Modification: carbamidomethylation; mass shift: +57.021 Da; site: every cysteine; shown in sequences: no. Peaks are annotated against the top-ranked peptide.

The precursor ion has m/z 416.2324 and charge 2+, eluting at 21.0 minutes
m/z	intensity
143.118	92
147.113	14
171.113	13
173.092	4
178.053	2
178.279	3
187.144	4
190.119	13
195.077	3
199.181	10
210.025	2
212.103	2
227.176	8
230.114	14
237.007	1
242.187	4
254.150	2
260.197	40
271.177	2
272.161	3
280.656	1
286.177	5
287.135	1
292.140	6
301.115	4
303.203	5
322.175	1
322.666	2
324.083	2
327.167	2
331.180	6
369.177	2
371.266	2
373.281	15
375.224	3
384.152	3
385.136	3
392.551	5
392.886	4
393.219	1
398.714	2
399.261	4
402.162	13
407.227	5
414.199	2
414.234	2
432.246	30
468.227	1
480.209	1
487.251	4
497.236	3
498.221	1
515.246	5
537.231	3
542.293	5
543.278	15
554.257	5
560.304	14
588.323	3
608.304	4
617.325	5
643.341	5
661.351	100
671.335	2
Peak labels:
- 147.113: y1+ +K
- 260.197: y2+ +L
- 375.224: y3+ +D
- 432.246: y4+ +G
- 560.304: y5+ +Q
- 280.656: y5++
- 661.351: y6+ +T
- 331.180: y6++
- 171.113: b2+ +GI
- 272.161: b3+ +T
- 242.187: y2-H2O+
- 414.234: y4-H2O+
- 542.293: y5-H2O+
- 543.278: y5-NH3+
- 643.341: y6-H2O+
- 322.175: y6-H2O++
- 322.666: y6-NH3++
- 254.150: b3-H2O+
- 554.257: b6-H2O+
- 143.118: a2+
- 407.227: precursor-H2O++
- 212.103: internal TQ-H2O
- 230.114: internal TQ
- 287.135: internal TQG
- 301.115: internal QGD
- 402.162: internal TQGD
- 414.199: internal QGDL
Sequences that fit:
* GITQGDLK (0.98)
Mass error: +0.6 ppm | Matched intensity: 73% | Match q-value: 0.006 | Residues whose order the peaks leave open: G1-I2

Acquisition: The study covers Homo sapiens and Mus musculus. Experimental condition: genotype: JMJD5 wild type. Proteins were subjected to digestion with trypsin. Recorded with HCD fragmentation (instrument: Orbitrap Fusion Lumos).